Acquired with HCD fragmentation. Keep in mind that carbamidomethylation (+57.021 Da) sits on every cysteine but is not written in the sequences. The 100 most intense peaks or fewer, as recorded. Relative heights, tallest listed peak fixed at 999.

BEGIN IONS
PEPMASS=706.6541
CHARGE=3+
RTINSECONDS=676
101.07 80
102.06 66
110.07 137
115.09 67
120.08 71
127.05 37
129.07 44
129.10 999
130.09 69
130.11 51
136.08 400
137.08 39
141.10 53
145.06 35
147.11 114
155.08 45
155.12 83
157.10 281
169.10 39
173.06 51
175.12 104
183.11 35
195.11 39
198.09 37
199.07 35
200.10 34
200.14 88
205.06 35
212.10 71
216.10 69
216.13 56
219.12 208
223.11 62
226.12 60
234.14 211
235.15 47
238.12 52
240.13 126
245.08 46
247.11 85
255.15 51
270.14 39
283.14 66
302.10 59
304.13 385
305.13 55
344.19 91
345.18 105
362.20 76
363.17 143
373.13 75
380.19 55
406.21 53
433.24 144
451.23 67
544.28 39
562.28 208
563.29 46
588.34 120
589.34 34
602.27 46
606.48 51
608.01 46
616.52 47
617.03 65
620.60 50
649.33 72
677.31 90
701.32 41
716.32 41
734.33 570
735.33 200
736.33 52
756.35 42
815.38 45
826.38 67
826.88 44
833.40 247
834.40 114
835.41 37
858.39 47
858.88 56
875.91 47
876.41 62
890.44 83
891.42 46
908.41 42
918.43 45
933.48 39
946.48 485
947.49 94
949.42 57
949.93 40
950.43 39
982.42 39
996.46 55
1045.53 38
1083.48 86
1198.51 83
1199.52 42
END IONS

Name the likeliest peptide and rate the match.
VM(+15.99)VGMGQKDCYVGDEAQSK
Assignment confidence: 85%

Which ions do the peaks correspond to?
101.07 -> immonium Q; 102.06 -> immonium E; 129.10 -> y1-H2O; 130.09 -> y1-NH3; 130.11 -> y1-H2O 13C; 136.08 -> immonium Y; 137.08 -> immonium Y 13C; 147.11 -> y1; 183.11 -> b2-CH4SO; 216.13 -> y2-H2O; 219.12 -> a2; 234.14 -> y2; 235.15 -> y2 13C; 247.11 -> b2; 302.10 -> int. GDE; 304.13 -> int. M(+15.99)VG; 305.13 -> int. M(+15.99)VG 13C; 344.19 -> y3-H2O; 345.18 -> y3-NH3; 362.20 -> y3; 373.13 -> int. GDEA; 433.24 -> y4; 544.28 -> y5-H2O; 562.28 -> y5; 563.29 -> y5 13C; 677.31 -> y6; 701.32 -> b7-H2O; 716.32 -> y7-H2O; 734.33 -> y7; 735.33 -> y7 13C; 736.33 -> y7 13C2; 833.40 -> y8; 834.40 -> y8 13C; 835.41 -> y8 13C2; 996.46 -> y9